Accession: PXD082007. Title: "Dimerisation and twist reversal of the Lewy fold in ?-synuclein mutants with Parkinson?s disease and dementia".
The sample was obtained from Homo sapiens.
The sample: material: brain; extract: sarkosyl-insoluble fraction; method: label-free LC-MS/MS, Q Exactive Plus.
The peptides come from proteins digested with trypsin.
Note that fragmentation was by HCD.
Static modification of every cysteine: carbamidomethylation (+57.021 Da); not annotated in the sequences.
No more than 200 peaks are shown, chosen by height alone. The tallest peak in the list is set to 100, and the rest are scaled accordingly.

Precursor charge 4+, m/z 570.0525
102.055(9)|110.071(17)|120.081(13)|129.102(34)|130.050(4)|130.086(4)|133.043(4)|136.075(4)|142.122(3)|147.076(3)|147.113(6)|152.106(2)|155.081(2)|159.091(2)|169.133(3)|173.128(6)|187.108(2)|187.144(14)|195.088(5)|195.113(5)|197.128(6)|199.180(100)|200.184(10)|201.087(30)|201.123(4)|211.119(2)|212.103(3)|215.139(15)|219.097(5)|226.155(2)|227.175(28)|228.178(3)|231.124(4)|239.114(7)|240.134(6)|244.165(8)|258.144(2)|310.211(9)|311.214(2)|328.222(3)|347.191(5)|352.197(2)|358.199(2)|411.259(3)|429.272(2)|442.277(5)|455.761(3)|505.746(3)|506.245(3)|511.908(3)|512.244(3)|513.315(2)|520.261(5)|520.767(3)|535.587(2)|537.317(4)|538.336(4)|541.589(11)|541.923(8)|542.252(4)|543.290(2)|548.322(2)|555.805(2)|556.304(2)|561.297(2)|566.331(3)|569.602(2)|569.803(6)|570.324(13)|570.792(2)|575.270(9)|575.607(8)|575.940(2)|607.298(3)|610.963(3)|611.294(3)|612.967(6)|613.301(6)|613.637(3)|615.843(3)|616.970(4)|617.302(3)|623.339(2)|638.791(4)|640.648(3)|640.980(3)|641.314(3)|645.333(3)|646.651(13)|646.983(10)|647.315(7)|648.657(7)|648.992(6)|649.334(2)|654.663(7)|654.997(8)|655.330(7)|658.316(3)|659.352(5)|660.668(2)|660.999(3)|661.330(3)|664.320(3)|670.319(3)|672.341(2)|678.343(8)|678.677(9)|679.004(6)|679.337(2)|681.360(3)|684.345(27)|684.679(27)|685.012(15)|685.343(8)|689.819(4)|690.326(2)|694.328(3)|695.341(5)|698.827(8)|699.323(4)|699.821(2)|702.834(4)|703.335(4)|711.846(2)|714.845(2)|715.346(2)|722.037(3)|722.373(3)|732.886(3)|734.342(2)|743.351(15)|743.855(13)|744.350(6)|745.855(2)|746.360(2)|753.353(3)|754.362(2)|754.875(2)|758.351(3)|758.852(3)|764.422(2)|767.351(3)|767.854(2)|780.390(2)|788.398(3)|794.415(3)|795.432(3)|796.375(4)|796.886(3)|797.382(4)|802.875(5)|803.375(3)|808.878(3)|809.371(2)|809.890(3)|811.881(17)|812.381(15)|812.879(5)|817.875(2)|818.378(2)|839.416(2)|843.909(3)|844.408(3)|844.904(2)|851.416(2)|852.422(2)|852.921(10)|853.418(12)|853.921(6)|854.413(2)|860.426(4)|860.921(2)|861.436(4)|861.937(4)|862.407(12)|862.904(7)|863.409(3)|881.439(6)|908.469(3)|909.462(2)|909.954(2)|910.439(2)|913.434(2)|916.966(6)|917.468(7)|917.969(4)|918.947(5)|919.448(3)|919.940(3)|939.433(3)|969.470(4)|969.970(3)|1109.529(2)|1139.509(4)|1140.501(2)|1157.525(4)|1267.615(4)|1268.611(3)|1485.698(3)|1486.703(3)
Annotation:
- 219.10: y2
- 347.19: y3
- 1157.53: y9
- 664.32: y11++
- 714.85: y12++
- 1485.70: y13
- 743.35: y13++
- 811.88: y14++
- 541.59: y14+++
- 862.41: y15++
- 575.27: y15+++
- 918.95: y16++
- 612.97: y16+++
- 969.47: y17++
- 646.65: y17+++
- 684.35: y18+++
- 722.04: y19+++
- 227.18: b2
- 201.09: y2-H2O
- 1139.51: y9-H2O
- 734.34: y13-H2O++
- 802.88: y14-H2O++
- 910.44: y16-NH3++
- 199.18: a2
- 187.14: internal LT-CO
- 195.09: internal HG
- 197.13: internal LT-H2O
- 211.12: internal TH-CO
- 215.14: internal LT
- 239.11: internal TH
- 240.13: internal EK-H2O
- 258.14: internal EK
- 310.21: internal ILT-H2O
- 328.22: internal ILT
- 352.20: internal LTH
- 429.27: internal LTLT
- 102.06: E immonium
- 110.07: H immonium
- 133.04: C(cam) immonium
- 136.08: Y immonium
- 200.18: a2 M+1
- 228.18: b2 M+1
- 311.21: internal ILT-H2O M+1
- 541.92: y14+++ M+1
- 542.25: y14+++ M+2
- 575.61: y15+++ M+1
- 575.94: y15+++ M+2
- 613.30: y16+++ M+1
- 613.64: y16+++ M+2
- 646.98: y17+++ M+1
- 647.32: y17+++ M+2
- 684.68: y18+++ M+1
- 685.01: y18+++ M+2
- 685.34: y18+++ M+3
- 715.35: y12++ M+1
- 722.37: y19+++ M+1
- 743.86: y13++ M+1
- 744.35: y13++ M+2
- 803.38: y14-H2O++ M+1
- 812.38: y14++ M+1
- 812.88: y14++ M+2
- 862.90: y15++ M+1
- 863.41: y15++ M+2
- 919.45: y16++ M+1
- 969.97: y17++ M+1
- 1486.70: y13 M+1
Best match: LILTLTHGTAVCTRTYEKEA
Reliability: very high, 99%
Molecular formula: C99H165N27O32S | Calculated monoisotopic mass: 2276.1835 Da | Precursor error: -1.1 ppm | Bonds covered: 12 of 19 | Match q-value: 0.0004 | Protein: Fatty acid-binding protein, heart (FABP3, P05413) | Taxon: Homo sapiens